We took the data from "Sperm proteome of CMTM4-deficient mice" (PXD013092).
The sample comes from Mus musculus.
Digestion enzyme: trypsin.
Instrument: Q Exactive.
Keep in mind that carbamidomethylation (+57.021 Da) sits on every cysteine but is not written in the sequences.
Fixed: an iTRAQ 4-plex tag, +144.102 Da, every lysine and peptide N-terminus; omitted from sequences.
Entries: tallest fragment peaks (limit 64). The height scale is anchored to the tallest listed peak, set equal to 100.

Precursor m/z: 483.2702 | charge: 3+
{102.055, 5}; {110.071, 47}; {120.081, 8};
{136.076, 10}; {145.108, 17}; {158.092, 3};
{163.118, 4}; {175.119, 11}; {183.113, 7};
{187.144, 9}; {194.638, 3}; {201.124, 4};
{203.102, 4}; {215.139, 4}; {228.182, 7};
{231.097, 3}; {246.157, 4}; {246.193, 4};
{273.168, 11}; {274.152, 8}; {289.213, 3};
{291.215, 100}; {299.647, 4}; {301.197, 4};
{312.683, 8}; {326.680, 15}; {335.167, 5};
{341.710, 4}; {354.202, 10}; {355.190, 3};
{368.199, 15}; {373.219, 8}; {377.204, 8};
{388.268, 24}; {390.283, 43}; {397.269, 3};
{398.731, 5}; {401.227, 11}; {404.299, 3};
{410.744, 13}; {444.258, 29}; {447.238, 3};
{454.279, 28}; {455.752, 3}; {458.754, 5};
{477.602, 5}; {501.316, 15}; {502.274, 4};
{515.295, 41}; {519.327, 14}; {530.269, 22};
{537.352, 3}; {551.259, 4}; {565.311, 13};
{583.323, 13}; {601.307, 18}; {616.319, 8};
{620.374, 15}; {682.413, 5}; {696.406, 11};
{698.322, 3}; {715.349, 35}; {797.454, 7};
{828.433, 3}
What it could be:
* QQEANLTEVK [0.99]
Theoretical neutral mass: 1446.7922 Da; Precursor mass error: -2.4 ppm; Intensity explained: 44%; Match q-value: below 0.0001; Protein match: RIB43A-like with coiled-coils protein 1 (Ribc1, Q9D0B8); Taxon: Mus musculus
Matched peaks: [(291.22, "y1"), (390.28, "y2"), (519.33, "y3"), (620.37, "y4"), (273.17, "b1"), (401.23, "b2"), (530.27, "b3"), (601.31, "b4"), (715.35, "b5"), (828.43, "b6"), (501.32, "y3-H2O"), (698.32, "b5-NH3"), (502.27, "a3"), (187.14, "LT-CO internal"), (203.10, "TE-CO internal"), (215.14, "LT internal"), (231.10, "TE internal"), (102.06, "imm. E"), (145.11, "cleaved tag")]